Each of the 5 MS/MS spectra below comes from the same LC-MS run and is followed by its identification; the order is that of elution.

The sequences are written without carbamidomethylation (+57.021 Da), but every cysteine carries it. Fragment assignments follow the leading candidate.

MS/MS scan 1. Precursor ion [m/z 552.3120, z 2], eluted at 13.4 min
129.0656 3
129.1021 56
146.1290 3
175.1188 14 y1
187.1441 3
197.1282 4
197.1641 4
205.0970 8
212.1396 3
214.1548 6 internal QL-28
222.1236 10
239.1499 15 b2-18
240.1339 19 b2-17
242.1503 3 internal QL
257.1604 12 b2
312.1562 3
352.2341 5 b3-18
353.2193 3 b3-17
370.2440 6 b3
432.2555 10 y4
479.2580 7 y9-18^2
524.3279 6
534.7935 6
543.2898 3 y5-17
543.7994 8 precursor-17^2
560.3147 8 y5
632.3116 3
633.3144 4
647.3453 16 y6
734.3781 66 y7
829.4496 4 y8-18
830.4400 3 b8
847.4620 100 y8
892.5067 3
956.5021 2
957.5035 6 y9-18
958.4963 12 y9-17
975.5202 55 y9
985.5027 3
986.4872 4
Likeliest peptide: KQLSSQGTVR
Match confidence: 99%
Also possible: none
Share of listed intensity explained: 75%

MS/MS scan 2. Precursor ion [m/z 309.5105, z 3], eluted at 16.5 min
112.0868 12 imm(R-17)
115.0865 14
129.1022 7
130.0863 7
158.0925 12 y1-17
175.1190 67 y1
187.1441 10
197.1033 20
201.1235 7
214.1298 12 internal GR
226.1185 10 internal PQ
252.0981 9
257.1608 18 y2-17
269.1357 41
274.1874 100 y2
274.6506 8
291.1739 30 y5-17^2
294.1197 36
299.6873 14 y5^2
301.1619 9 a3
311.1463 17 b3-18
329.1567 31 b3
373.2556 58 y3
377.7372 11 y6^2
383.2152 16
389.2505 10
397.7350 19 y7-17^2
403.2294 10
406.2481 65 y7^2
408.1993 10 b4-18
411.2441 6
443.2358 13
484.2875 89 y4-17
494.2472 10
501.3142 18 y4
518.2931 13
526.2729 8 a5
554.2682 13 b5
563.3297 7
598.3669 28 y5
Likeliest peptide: DGRPQVVR
Match confidence: 99%
Also possible: none
Share of listed intensity explained: 73%

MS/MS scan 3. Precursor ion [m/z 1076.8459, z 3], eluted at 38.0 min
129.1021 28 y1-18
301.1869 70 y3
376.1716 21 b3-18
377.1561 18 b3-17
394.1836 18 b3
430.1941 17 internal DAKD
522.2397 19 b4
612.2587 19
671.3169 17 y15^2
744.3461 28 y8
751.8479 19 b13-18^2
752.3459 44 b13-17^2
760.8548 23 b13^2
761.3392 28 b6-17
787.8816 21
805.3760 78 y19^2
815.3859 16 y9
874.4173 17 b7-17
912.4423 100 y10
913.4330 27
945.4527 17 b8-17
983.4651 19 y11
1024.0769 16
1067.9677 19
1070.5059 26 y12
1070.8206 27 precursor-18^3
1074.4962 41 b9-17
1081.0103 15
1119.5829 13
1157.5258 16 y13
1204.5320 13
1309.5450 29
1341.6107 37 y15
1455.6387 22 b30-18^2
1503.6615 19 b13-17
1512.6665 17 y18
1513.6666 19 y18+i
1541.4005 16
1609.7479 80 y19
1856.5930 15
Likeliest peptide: QQHQQQLAEDAKDVPGGGPSSSAPAGAEADGPK
Match confidence: 90%
Also possible: none
Share of listed intensity explained: 82%

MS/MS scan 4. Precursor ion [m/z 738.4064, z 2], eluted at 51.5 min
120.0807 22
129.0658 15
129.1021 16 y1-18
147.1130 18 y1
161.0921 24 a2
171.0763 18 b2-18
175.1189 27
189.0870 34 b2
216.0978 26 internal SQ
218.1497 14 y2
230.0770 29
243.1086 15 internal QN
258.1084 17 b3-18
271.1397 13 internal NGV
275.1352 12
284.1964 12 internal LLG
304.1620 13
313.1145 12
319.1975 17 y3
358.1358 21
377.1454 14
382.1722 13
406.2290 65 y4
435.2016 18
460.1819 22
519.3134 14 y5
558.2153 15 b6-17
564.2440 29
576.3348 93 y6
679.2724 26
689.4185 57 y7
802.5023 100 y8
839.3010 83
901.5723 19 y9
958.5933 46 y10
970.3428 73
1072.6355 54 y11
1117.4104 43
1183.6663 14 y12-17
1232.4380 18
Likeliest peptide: TSSQNGVLLGISTAK
Match confidence: 99%
Also possible: none
Share of listed intensity explained: 59%

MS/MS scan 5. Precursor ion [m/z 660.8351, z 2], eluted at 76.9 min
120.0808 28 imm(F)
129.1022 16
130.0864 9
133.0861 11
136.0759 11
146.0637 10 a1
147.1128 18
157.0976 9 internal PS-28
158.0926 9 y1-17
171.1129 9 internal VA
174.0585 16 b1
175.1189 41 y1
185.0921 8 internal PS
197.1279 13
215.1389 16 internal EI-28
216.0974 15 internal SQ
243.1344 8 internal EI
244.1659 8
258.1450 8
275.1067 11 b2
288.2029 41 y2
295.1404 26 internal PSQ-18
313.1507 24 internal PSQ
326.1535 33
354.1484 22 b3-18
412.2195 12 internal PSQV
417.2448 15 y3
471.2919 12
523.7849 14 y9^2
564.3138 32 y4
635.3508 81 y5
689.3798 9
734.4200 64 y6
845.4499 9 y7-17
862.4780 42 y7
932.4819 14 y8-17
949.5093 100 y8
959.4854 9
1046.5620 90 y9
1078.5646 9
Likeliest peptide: (ac)-MTPSQVAFEIR
Match confidence: 99%
Also possible: none
Share of listed intensity explained: 82%

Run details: Organism(s): Homo sapiens. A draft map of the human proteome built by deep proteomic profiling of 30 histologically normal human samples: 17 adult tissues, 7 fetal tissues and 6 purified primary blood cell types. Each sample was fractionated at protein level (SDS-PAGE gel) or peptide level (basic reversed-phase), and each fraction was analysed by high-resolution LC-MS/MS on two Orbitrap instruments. Recorded for this sample: clinical group: histologically normal; time: adult; material: testis; extract: basic reversed-phase peptide fractionation; method: basic reversed-phase fractionation, LTQ Orbitrap Elite; fraction: 14. Cleaved with trypsin. Precursors were fragmented using HCD.